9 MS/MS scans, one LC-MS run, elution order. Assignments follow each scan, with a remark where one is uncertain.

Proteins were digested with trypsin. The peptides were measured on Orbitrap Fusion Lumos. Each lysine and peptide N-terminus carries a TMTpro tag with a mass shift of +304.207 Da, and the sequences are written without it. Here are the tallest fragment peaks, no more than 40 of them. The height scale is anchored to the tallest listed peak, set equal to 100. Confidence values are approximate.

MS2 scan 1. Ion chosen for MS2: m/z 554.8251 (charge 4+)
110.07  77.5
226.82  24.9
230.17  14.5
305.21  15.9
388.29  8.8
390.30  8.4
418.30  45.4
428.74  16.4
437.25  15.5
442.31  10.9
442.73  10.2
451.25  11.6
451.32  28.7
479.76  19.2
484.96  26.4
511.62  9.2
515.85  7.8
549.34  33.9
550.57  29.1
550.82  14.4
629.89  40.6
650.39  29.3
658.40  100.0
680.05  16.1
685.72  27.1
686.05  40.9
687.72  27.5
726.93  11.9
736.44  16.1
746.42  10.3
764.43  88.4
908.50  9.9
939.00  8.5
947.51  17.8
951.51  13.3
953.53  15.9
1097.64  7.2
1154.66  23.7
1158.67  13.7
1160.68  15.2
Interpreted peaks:
110.07,immonium H
305.21,intact tag
390.30,a1
418.30,b1
442.31,y2++
442.73,b5-NH3++
451.25,b5++
451.32,y1
479.76,b6++
484.96,y8+++
515.85,y3++
549.34,b2
550.57,p-NH3++++
550.82,p-NH3++++ isotope
629.89,y6++
650.39,b3
658.40,y7++
726.93,y8++
736.44,a4
746.42,b4-H2O
764.43,b4
Best candidate: LMTNHGGGNFKK
Match confidence: confident
Other possibilities: n/a
Calculated monoisotopic mass: 2215.2717 Da
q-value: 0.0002
Order not shown by the fragments: G7-N9

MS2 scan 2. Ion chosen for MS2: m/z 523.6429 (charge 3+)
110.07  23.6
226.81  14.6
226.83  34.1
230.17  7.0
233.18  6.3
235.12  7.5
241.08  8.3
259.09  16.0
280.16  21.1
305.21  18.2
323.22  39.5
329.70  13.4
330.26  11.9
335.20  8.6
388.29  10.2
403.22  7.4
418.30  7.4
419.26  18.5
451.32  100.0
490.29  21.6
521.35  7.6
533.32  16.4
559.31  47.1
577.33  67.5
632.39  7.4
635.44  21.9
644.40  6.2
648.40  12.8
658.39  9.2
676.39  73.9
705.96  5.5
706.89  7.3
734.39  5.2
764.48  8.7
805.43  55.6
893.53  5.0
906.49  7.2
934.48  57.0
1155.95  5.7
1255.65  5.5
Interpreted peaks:
241.08,internal EE-H2O
259.09,internal EE
305.21,intact tag
419.26,b1
451.32,y1
490.29,b2
559.31,b3-H2O
577.33,b3
635.44,y3
648.40,a4
658.39,b4-H2O
676.39,b4
764.48,y4
805.43,b5
893.53,y5
906.49,a6
934.48,b6
Best candidate: NASVEEIAK
Match confidence: confident
Other possibilities: n/a
Calculated monoisotopic mass: 1567.9067 Da
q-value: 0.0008
Order not shown by the fragments: I7-A8

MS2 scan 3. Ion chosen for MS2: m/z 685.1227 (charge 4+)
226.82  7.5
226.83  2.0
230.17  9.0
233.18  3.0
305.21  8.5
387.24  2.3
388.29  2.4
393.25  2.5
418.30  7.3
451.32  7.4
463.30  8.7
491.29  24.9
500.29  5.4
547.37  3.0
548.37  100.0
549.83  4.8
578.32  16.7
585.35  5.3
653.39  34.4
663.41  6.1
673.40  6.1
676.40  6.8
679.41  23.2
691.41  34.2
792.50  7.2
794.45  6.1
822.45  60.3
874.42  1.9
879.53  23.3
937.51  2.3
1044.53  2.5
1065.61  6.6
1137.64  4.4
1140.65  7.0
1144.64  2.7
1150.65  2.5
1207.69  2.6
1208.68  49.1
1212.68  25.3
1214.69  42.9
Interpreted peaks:
305.21,intact tag
500.29,b6++
549.83,b7++
585.35,b8++
874.42,y7
1044.53,y9
Best candidate: TTHILEVAPEAQVVAVDIDEQR
Match confidence: tentative
Other possibilities: n/a

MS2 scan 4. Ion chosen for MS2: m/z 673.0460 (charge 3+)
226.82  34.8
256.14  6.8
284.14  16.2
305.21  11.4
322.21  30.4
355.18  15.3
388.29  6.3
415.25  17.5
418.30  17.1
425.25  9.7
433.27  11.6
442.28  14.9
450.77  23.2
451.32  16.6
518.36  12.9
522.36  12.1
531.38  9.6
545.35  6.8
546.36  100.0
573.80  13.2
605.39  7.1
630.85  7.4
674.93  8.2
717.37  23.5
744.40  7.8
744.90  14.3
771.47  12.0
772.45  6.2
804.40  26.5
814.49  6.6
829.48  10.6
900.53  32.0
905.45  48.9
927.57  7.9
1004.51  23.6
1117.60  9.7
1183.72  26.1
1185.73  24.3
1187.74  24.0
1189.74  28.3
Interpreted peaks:
256.14,internal PW-CO
284.14,internal PW
305.21,intact tag
355.18,internal PWA
425.25,y4-NH3
433.27,b2
442.28,y4
518.36,a3
546.36,b3
717.37,y7
804.40,y8
829.48,b5
900.53,b6
905.45,y9
1004.51,y10
1117.60,y11
Best candidate: AGIPWAIVTSGSMPVAR
Match confidence: confident
Other possibilities: n/a
Calculated monoisotopic mass: 2016.1151 Da
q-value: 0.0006
Order not shown by the fragments: A1-G2, P4-W5, G11-M13, P14-R17

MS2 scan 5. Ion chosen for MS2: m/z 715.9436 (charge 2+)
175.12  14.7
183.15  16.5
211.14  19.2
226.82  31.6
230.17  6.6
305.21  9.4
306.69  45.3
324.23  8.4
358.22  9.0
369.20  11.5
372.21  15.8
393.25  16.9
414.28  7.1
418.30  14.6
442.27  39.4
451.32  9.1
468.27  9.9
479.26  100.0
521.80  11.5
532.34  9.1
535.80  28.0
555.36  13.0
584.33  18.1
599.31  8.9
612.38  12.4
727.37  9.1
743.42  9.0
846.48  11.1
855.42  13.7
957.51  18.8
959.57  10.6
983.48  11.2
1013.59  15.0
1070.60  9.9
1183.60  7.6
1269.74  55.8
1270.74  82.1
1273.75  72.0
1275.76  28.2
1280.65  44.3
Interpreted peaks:
175.12,y1
305.21,intact tag
418.30,b1
532.34,b2
846.48,b4
959.57,b5
1013.59,y8
Best candidate: INWQLLAIR
Match confidence: fairly confident
Other possibilities: n/a
Calculated monoisotopic mass: 1429.8730 Da
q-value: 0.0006
Order not shown by the fragments: W3-Q4, L6-I8
Looks chimeric with: HIGMVDLPLLSVPSLQQQMVGHR (4+), giving y3 369.20, y4 468.27, b2 555.36, y5 599.31, b3 612.38, y6 727.37, b4 743.42, y7 855.42, b6 957.51, y8 983.48, b7 1070.60, y10 1183.60, y11 1280.65

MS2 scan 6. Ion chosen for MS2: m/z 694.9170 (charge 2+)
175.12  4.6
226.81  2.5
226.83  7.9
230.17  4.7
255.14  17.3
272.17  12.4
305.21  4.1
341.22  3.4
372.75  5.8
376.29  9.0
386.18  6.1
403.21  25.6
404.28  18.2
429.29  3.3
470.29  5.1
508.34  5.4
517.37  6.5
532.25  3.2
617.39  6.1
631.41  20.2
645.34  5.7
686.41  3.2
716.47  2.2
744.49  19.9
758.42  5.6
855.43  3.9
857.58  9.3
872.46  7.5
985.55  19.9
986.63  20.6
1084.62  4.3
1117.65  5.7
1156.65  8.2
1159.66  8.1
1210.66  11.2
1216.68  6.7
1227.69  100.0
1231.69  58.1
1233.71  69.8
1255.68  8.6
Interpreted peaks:
175.12,y1
255.14,y2-NH3
272.17,y2
305.21,intact tag
341.22,internal LNL
376.29,a1
386.18,y3-NH3
403.21,y3
404.28,b1
517.37,b2
532.25,y4
631.41,b3
645.34,y5
686.41,p-NH3++
744.49,b4
758.42,y6
855.43,y7-NH3
857.58,b5
872.46,y7
985.55,y8
986.63,b6
1117.65,b7
Best candidate: VLNLLEMPR
Match confidence: confident
Other possibilities: n/a
Calculated monoisotopic mass: 1387.8182 Da
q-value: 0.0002
Order not shown by the fragments: none

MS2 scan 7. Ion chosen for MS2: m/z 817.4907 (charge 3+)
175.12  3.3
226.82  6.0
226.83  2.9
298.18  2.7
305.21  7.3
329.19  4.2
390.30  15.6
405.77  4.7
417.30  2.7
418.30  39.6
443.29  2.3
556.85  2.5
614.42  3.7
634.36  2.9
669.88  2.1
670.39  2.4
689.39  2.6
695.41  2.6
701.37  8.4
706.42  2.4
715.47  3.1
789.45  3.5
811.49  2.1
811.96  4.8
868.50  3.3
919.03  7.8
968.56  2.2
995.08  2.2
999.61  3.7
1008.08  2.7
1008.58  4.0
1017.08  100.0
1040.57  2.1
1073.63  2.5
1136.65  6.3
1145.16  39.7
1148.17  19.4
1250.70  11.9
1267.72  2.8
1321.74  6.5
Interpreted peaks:
175.12,y1
298.18,internal PVT
305.21,intact tag
329.19,y3
390.30,a1
418.30,b1
614.42,b3
634.36,y11++
669.88,y12++
670.39,y12++ isotope
701.37,y6
715.47,b4
811.49,p-H2O+++
811.96,y15++
868.50,y16++
919.03,y17++
968.56,y18++
999.61,b7
1008.08,y19-H2O++
1008.58,y19-NH3++
1017.08,y19++
1040.57,y9-NH3
1250.70,y11-NH3
1267.72,y11
1321.74,y12-NH3
Best candidate: IPVTLGNIAPLSLRPFQPGR
Match confidence: confident
Other possibilities: n/a
Calculated monoisotopic mass: 2449.4494 Da
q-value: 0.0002
Order not shown by the fragments: G6-N7, P10-R14, P15-Q17, P18-G19

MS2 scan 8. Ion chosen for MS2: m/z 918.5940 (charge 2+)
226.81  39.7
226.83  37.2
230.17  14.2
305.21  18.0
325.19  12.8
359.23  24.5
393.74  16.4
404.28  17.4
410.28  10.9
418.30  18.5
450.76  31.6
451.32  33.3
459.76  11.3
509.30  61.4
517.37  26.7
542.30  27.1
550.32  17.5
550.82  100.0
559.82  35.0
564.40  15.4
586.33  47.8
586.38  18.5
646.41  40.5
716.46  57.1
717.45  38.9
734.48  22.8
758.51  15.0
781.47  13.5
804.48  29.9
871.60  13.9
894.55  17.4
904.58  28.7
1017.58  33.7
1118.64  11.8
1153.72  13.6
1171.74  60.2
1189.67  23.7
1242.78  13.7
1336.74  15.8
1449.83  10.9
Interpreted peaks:
305.21,intact tag
404.28,b1
451.32,y1
517.37,b2
758.51,b4
781.47,y4
871.60,b5
894.55,y5
Best candidate: VLLQLALTQTK
Match confidence: fairly confident
Other possibilities: n/a
Calculated monoisotopic mass: 1835.1741 Da
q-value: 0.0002
Order not shown by the fragments: L3-Q4, T8-T10

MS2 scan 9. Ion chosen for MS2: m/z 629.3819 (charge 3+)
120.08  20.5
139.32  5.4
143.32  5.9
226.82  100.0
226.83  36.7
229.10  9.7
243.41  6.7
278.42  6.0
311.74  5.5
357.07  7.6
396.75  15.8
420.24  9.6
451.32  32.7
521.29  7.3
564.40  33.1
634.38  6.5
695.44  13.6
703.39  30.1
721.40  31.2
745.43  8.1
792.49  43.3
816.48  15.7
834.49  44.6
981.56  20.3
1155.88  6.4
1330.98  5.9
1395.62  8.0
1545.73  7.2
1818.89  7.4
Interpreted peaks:
120.08,immonium F
229.10,internal PM
396.75,y4++
420.24,b1
451.32,y1
521.29,b2
564.40,y2
634.38,b3
695.44,y3
703.39,b4-H2O
721.40,b4
792.49,y4
816.48,b5-H2O
834.49,b5
981.56,b6
Best candidate: DTLSLFLPMLK
Match confidence: confident
Other possibilities: n/a
Calculated monoisotopic mass: 1885.1244 Da
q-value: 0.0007
Order not shown by the fragments: none